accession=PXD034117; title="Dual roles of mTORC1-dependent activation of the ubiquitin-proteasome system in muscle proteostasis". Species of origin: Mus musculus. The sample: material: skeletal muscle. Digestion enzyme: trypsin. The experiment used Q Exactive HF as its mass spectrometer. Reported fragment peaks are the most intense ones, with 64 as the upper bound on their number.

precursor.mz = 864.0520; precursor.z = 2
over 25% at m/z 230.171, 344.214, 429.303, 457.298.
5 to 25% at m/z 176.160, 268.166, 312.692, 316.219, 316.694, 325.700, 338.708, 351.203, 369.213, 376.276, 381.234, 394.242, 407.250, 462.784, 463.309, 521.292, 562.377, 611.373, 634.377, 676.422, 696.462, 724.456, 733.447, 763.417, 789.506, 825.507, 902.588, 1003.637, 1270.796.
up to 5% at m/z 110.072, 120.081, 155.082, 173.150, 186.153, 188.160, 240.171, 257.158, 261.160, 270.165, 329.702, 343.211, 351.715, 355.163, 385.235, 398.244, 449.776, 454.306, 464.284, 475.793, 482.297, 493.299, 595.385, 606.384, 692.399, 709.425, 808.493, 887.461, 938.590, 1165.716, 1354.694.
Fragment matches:
b1 344.214
intact tag 230.171
a2 429.303
b2 457.298
y2 463.309
a1 316.219
y4 676.422
y1 376.276
y10 1270.796
y5 789.506
y3 562.377
b4 611.373
y7 1003.637
a5 696.462
internal IPG 268.166
b5 724.456
b6 825.507
y6 902.588
internal PGIT 369.213
internal PG 155.082
b7 938.590
internal PGITL 482.297
b9 1165.716
internal PGITLL 595.385
Peptide call: [TMT6plex]-NIPGITLLNVSK[TMT6plex]
Chance of being right: 99%
PTMs: a TMT 6/10/11-plex tag on the N-terminus and a TMT 6/10/11-plex tag on K12 | Calculated monoisotopic mass: 1726.0759 Da | Bonds covered: 10 of 11 | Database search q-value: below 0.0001 | Protein: Large ribosomal subunit protein uL4 (Rpl4, Q9D8E6) | Position in protein: 223-234 | Protein's organism: Mus musculus